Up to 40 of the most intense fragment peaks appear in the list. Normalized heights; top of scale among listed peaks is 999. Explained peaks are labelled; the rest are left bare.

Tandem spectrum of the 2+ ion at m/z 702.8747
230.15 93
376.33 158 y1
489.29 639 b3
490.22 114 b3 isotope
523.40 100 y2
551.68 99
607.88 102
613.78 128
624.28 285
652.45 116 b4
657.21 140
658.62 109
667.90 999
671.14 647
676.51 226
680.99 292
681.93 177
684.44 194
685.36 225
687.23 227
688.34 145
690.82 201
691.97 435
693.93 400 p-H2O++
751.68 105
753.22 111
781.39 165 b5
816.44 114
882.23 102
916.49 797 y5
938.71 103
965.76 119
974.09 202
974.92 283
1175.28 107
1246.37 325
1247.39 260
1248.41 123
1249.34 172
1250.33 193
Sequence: [TMT6plex]-GSDYETFK[TMT6plex]
Chance of being right: 0.99
Next best: none
Formula: C58[13C]8H99N11[15N]2O20
Explained intensity: 26%
Bond coverage: 5 of 7
Source protein: All-trans-retinol 13,14-reductase (RETSAT, Q6NUM9)
Location: 483-490
Precursor neutral mass: 1403.735 Da
Order not shown by the fragments: G1-D3

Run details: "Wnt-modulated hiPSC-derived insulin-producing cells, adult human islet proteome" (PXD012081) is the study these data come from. Organism: Homo sapiens. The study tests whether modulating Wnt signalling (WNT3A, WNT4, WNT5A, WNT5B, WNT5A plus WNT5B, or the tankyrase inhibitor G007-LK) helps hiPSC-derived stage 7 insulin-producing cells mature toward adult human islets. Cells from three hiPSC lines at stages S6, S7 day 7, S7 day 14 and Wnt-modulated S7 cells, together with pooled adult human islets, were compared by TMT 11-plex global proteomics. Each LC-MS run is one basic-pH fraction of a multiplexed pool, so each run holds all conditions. Experimental condition: run type: fraction series; material: hiPSC-derived pancreatic endocrine cells and adult pancreatic islets (mixed in TMT pool); extract: basic pH reversed-phase peptide fraction. The proteins had been digested by trypsin. These are CID spectra acquired on Orbitrap Fusion. Fragments were measured at unit resolution, so match them within 0.5 m/z.